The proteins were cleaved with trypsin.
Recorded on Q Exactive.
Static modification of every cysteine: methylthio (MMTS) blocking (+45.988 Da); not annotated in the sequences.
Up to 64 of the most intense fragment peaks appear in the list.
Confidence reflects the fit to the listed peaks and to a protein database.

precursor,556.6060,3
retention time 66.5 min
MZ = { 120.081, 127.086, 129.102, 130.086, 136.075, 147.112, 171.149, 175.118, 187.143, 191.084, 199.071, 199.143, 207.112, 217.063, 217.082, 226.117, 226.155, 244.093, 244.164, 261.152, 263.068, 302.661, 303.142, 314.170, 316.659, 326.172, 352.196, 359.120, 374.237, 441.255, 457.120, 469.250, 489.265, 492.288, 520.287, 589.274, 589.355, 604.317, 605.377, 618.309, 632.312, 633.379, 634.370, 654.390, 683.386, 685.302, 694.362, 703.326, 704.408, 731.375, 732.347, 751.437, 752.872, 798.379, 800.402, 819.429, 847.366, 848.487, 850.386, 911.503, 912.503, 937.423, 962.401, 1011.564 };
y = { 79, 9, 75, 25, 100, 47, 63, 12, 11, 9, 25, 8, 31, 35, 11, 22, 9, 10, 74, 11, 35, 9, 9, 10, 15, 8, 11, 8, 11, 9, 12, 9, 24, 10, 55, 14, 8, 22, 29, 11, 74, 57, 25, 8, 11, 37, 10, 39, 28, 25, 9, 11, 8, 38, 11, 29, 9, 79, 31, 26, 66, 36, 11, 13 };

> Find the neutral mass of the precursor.
1666.796 Da = 3 × (m/z − 1.00728).

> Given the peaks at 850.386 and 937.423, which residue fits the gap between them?
The difference is 87.037, which corresponds to serine (S), residue mass 87.032.

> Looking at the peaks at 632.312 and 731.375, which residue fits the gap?
The spacing comes out at 99.063. That corresponds to valine (V), residue mass 99.068.

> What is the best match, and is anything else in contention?
#1 YSRPQVSFNDETPK	0.99

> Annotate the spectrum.
120.081 -> imm(F) | 129.102 -> y1-H2O | 130.086 -> y1-NH3 | 136.075 -> imm(Y) | 147.112 -> y1 | 226.155 -> y2-H2O | 244.164 -> y2 | 316.659 -> b5^2 | 359.120 -> int. NDE | 469.250 -> int. SRPQ | 589.274 -> y5 | 604.317 -> a5 | 632.312 -> b5 | 685.302 -> y6-H2O | 703.326 -> y6 | 731.375 -> b6 | 752.872 -> y13^2 | 800.402 -> b7-H2O | 850.386 -> y7 | 937.423 -> y8

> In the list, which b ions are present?
b5 and b6.

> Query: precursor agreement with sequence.
The m/z calculates to 556.6056, so the error is +0.6 ppm.

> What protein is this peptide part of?
Phospholipid-transporting ATPase DNF1 (DNF1, P32660), residues 47 to 60.

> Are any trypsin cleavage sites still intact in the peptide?
Zero.